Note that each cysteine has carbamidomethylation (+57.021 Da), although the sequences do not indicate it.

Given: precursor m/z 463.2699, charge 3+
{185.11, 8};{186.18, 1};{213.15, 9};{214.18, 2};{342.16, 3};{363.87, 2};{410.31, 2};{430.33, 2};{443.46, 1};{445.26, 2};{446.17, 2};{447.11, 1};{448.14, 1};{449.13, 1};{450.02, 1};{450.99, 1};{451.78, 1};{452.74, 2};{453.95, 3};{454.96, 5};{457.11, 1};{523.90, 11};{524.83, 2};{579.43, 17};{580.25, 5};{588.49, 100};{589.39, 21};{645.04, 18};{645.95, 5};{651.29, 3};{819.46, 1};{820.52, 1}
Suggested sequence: VLEINPDHPIIK
Probability: 90%
Molecular formula: C64H106N16O18; Precursor error: +0.6 ppm; Share of listed intensity explained: 72%; From protein: Histidine kinase/HSP90-like ATPase domain-containing protein (KP509_31G021500, A0A8T2QW36); Residues: 704-715; Protein's organism: Ceratopteris richardii; Order not fixed by the main ion series: I4-N5, P6-K12
Identified fragments:
{185.11, 8} (a2);{186.18, 1} (unassigned);{213.15, 9} (b2);{214.18, 2} (unassigned);{342.16, 3} (b3);{363.87, 2} (unassigned);{410.31, 2} (y7++);{430.33, 2} (unassigned);{443.46, 1} (unassigned);{445.26, 2} (unassigned);{446.17, 2} (unassigned);{447.11, 1} (unassigned);{448.14, 1} (unassigned);{449.13, 1} (unassigned);{450.02, 1} (unassigned);{450.99, 1} (unassigned);{451.78, 1} (unassigned);{452.74, 2} (unassigned);{453.95, 3} (unassigned);{454.96, 5} (unassigned);{457.11, 1} (unassigned);{523.90, 11} (y9++);{524.83, 2} (unassigned);{579.43, 17} (y10-H2O++);{580.25, 5} (unassigned);{588.49, 100} (y10++);{589.39, 21} (unassigned);{645.04, 18} (y11++);{645.95, 5} (unassigned);{651.29, 3} (unassigned);{819.46, 1} (y7);{820.52, 1} (unassigned)

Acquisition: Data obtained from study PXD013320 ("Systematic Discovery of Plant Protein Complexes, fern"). Biological source: Ceratopteris richardii. Experimental condition: run type: fraction series; material: frond extract; extract: native extract, size exclusion chromatography. Digestion protease: trypsin. Measured on Orbitrap Fusion. Fragment m/z values are accurate only to about 0.5.